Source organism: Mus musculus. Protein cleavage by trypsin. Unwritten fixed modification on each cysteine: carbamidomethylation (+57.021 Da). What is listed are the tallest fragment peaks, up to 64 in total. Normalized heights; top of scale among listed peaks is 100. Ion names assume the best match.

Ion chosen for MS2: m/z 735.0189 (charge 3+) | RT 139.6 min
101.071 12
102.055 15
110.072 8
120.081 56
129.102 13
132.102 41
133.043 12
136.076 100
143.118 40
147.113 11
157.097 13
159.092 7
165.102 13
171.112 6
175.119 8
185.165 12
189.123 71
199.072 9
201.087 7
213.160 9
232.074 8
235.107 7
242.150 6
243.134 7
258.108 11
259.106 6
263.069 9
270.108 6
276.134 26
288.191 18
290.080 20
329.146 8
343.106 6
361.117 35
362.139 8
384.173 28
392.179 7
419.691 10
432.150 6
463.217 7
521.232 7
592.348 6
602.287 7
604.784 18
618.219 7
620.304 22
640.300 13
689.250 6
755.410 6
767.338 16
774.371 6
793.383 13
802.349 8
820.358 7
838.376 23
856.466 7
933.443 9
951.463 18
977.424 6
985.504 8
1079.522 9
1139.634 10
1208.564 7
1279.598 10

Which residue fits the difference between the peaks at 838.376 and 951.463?
The separation is 113.087, consistent with leucine or isoleucine (L/I) at residue mass 113.084.

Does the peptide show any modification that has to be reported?
Yes (oxidation on M7).

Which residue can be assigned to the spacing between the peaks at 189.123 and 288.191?
gap=99.068; residue=valine (V); residue mass=99.068

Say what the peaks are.
m/z 132.102: y1
m/z 189.123: y2
m/z 288.191: y3
m/z 276.134: b2
m/z 521.232: b5
m/z 620.304: b6
m/z 767.338: b7
m/z 838.376: b8
m/z 951.463: b9
m/z 1079.522: b10
m/z 1208.564: b11
m/z 1279.598: b12
m/z 171.112: y2-H2O
m/z 259.106: b2-NH3
m/z 602.287: b6-H2O
m/z 820.358: b8-H2O
m/z 933.443: b9-H2O
m/z 129.102: internal-VG-CO
m/z 157.097: internal-VG
m/z 185.165: internal-LV-CO
m/z 201.087: internal-EA
m/z 213.160: internal-LV
m/z 232.074: internal-AC
m/z 235.107: internal-AY
m/z 242.150: internal-LQ
m/z 258.108: internal-QE
m/z 290.080: internal-CE
m/z 329.146: internal-QEA
m/z 343.106: internal-EAC-H2O
m/z 361.117: internal-EAC
m/z 101.071: imm(Q)
m/z 102.055: imm(E)
m/z 120.081: imm(F)
m/z 133.043: imm(C(cam))
m/z 136.076: imm(Y)

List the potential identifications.
1. FQSSAVM[Oxidation]ALQEACEAYLVGL - 99%

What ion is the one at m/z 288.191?
m/z 288.191 = y3; the last 3 residues (VGL), charge 1+.

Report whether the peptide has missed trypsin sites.
The peptide contains none.

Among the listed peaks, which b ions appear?
b2, b5, b6, b7, b8, b9, b10, b11 and b12.